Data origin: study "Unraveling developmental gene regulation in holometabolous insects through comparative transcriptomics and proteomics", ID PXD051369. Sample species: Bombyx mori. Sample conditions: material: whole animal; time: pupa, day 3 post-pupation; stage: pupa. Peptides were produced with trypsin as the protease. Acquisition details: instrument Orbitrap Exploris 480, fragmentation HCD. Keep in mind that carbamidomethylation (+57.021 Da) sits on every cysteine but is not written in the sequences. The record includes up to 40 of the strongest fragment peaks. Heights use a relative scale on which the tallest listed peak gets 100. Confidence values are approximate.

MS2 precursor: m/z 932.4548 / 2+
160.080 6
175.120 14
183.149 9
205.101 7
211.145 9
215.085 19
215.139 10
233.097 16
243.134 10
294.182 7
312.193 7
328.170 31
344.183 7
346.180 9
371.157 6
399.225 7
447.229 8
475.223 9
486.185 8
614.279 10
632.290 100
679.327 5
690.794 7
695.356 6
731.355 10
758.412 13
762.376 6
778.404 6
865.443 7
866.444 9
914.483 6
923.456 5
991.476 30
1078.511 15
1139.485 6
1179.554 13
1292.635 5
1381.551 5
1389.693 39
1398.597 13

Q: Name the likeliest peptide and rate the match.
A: MTLEPLTSPYVPGTDDK (confidence 0.99)

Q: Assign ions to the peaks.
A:
int PL-CO: 183.149
a2: 205.101
int PL: 211.145
b2-H2O: 215.085
int TL: 215.139
b2: 233.097
int LE: 243.134
int PLT-H2O: 294.182
int PLT: 312.193
b3-H2O: 328.170
int TLE: 344.183
b3: 346.180
int PGTD: 371.157
int PLTS: 399.225
a4: 447.229
b4: 475.223
int PGTDD: 486.185
y6-H2O: 614.279
y6: 632.290
y13^2: 695.356
y7: 731.355
prec-H2O^2: 923.456
y9: 991.476
y10: 1078.511
y11: 1179.554
y12: 1292.635
y13: 1389.693

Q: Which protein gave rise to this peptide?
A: Integrin alpha3 (101746113, A0A076JQH6), residues 624 to 640.

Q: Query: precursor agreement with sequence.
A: Theoretical m/z = 932.4559, thus error = -1.1 ppm.